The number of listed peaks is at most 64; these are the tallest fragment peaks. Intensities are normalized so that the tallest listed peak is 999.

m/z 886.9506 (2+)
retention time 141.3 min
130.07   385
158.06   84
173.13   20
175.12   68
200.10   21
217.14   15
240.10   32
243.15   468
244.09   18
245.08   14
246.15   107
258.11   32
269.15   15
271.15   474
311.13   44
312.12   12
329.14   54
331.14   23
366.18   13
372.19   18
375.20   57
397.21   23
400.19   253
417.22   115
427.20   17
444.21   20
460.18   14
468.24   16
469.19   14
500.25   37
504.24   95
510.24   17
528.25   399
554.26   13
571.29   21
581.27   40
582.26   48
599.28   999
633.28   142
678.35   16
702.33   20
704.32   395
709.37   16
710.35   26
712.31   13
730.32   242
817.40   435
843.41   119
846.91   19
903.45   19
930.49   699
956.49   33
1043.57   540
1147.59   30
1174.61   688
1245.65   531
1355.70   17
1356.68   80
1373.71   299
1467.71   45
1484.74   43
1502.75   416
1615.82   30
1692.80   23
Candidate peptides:
1. [+26.0157]-MLEQAMILLAEEEAR	55%
2. none of these	45%
Observed mass: 1771.887 Da
Identified fragments: 130.07 a1+, 158.06 b1+, 175.12 y1+, 200.10 QA internal, 240.10 EQ-H2O internal, 243.15 a2+, 246.15 y2+, 258.11 EQ internal, 271.15 b2+, 311.13 EQA-H2O internal, 329.14 EQA internal, 331.14 QAM internal, 372.19 a3+, 375.20 y3+, 400.19 b3+, 460.18 EQAM internal, 500.25 a4+, 504.24 y4+, 510.24 b4-H2O+, 528.25 b4+, 571.29 a5+, 581.27 b5-H2O+, 582.26 b5-NH3+, 599.28 b5+, 633.28 y5+, 678.35 y12-H2O++, 702.33 a6+, 704.32 y6+, 712.31 b6-H2O+, 730.32 b6+, 817.40 y7+, 843.41 b7+, 930.49 y8+, 956.49 b8+, 1043.57 y9+, 1174.61 y10+, 1245.65 y11+, 1355.70 y12-H2O+, 1356.68 y12-NH3+, 1373.71 y12+, 1484.74 y13-H2O+, 1502.75 y13+, 1615.82 y14+

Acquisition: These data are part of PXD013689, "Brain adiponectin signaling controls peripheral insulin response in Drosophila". Sample species: Drosophila melanogaster. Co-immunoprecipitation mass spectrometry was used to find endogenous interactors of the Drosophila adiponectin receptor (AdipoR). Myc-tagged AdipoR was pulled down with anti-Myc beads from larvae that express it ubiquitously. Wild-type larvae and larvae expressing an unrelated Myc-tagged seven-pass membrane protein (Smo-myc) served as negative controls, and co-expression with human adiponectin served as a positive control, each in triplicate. Recorded for this sample: material: whole larvae lysate; extract: anti-Myc immunoprecipitation. The protease here was trypsin. The instrument was Q Exactive.